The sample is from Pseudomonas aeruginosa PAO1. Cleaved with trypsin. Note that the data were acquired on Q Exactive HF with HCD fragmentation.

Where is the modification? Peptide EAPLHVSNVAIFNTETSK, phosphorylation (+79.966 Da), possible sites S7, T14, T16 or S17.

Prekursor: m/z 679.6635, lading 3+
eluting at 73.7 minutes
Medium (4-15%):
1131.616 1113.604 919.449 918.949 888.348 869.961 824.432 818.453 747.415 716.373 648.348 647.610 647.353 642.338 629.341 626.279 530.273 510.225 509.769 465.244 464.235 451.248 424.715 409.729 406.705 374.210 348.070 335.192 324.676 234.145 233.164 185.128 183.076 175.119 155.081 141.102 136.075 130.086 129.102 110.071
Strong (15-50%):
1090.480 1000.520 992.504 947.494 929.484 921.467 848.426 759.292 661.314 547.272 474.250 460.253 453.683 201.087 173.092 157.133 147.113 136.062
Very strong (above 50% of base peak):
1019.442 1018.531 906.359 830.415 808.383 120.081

Take y3 at 335.192 and y4 at 464.235: this evidence fits T14 and not T16. A modification at T14 accounts for y2 at 234.145, y3 at 335.192 and y4 at 464.235, whereas one at S17 does not. Evidence: y7 at 906.359, b10 at 1018.531 and y8 at 1019.442. Fits T14. Does not fit S7. It sits on T14: EAPLHVSNVAIFNT[+79.9663]ETSK.

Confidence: 0.99
Fragment assignments:
110.071: H immonium
120.081: F immonium
129.102: y1-H2O
130.086: y1-NH3
147.113: y1
157.133: int. AI-CO
173.092: a2
183.076: b2-H2O
185.128: int. AI
201.087: b2
234.145: y2
335.192: y3
424.715: b8 2+
453.683: y7 2+
464.235: y4
465.244: b9-H2O 2+
474.250: b9 2+
509.769: b10 2+
510.225: y8 2+
530.273: b5-H2O
547.272: y5-H3PO4
629.341: b6-H2O
647.353: b6
648.348: int. PLHVSN
661.314: y6-H3PO4
716.373: b7-H2O
759.292: y6
808.383: y7-H3PO4
830.415: b8-H2O
848.426: b8
869.961: y16-H3PO4 2+
888.348: y7-H2O
906.359: y7
918.949: y16 2+
919.449: y16 2+ 13C
921.467: y8-H3PO4
929.484: b9-H2O
947.494: b9
992.504: y9-H3PO4
1000.520: b10-H2O
1018.531: b10
1019.442: y8
1090.480: y9
1113.604: b11-H2O
1131.616: b11